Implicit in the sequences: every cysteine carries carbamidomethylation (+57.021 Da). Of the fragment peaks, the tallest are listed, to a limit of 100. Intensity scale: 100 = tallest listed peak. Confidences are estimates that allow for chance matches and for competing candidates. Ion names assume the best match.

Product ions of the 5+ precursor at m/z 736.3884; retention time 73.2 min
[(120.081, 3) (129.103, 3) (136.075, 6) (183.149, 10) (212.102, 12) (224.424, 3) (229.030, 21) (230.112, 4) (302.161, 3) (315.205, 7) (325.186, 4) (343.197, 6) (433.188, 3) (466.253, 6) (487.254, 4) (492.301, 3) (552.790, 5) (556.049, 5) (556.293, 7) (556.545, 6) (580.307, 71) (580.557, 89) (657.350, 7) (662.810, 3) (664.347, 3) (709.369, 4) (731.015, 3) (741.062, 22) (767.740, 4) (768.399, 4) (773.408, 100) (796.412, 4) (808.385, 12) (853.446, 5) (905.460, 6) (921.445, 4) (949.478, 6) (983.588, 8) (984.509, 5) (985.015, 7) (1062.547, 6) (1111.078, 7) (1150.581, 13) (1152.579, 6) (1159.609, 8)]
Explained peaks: b3-H2O 212.102, b3 230.112, y5++ 302.161, a4 315.205, b4-H2O 325.186, b4 343.197, y4 466.253, y9++ 487.254, y23+++ 741.062, y24+++ 773.408, b8 796.412, b9 853.446, y18++ 905.460, y20++ 984.509, y20++ M+1 985.015, y22++ 1062.547, y23++ 1111.078, b12 1150.581, y24++ 1159.609
Peptide candidates:
1. ASALPVEQGPAEPIPPGVASGGLRPDALGPTTAHHGPR (prob. 90%)
Elemental formula: C161H257N49O50
Precursor mass error: -0.5 ppm
Explained intensity: 43%
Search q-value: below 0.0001
Species: Homo sapiens
Neutral mass: 3676.906 Da
Order taken from the database: A1-A3, P5-Q8, P10-E12, P13-I14, G17-V18, A19-S20, G21-G29, P30-A33, H35-R38

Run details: The sample comes from Homo sapiens. Peptides were generated by digestion with trypsin. Instrument: Orbitrap Eclipse (fragmentation by HCD).